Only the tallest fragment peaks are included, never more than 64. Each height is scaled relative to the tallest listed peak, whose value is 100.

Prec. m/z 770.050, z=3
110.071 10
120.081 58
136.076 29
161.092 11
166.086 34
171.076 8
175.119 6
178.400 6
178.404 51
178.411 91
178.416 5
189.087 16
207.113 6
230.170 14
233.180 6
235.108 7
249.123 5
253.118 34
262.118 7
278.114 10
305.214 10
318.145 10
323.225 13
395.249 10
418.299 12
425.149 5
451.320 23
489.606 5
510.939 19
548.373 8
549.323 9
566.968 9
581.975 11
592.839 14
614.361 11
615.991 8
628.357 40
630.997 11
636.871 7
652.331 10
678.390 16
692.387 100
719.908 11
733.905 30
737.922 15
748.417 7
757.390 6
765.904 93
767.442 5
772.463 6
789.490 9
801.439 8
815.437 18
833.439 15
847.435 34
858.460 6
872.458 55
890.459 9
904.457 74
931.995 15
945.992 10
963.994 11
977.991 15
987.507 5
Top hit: (tmtpro)-INTRPPNSAQM(ox)YNFTSF - 99%
Modifications: a TMTpro tag on the N-terminus and oxidation on M11
Matched intensity: 53%
Cleavages seen: 12 of 16
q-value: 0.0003
From protein: Oxysterol-binding protein-related protein 2 (OSBPL2, Q9H1P3)
Position in protein: 366-382
Specificity: one end was not made by the enzyme
Peak annotations:
110.071 10 none
120.081 58 Imm-F
136.076 29 Imm-Y
161.092 11 TS-CO internal
166.086 34 y1
171.076 8 TS-H2O internal
175.119 6 none
178.400 6 none
178.404 51 none
178.411 91 none
178.416 5 none
189.087 16 TS internal
207.113 6 none
230.170 14 none
233.180 6 none
235.108 7 y2-H2O
249.123 5 FT internal
253.118 34 y2
262.118 7 NF internal
278.114 10 YN internal
305.214 10 cleaved tag
318.145 10 none
323.225 13 none
395.249 10 b4++
418.299 12 b1
425.149 5 M(ox)YN internal
451.320 23 none
489.606 5 none
510.939 19 none
548.373 8 none
549.323 9 b7++
566.968 9 none
581.975 11 none
592.839 14 b8++
614.361 11 none
615.991 8 none
628.357 40 b9++
630.997 11 none
636.871 7 none
652.331 10 none
678.390 16 none
692.387 100 b10++
719.908 11 none
733.905 30 none
737.922 15 none
748.417 7 none
757.390 6 b11-NH3++
765.904 93 b11++
767.442 5 none
772.463 6 b4-NH3
789.490 9 b4
801.439 8 none
815.437 18 none
833.439 15 none
847.435 34 b12++
858.460 6 none
872.458 55 none
890.459 9 none
904.457 74 b13++
931.995 15 none
945.992 10 none
963.994 11 none
977.991 15 b14++
987.507 5 none

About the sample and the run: Source species: Homo sapiens. Recorded for this sample: strain: HCT116; material: cell lysate; extract: soluble fraction after 48-58 °C heat gradient; multiplexed treatments: water control, O-acetyl-ADP-ribose, ADP-ribose, nicotinamide, NAD, AMP (1 mM each). The proteins underwent trypsin digestion. The peptide ions were fragmented by HCD; the mass spectrometer was Orbitrap Fusion Lumos.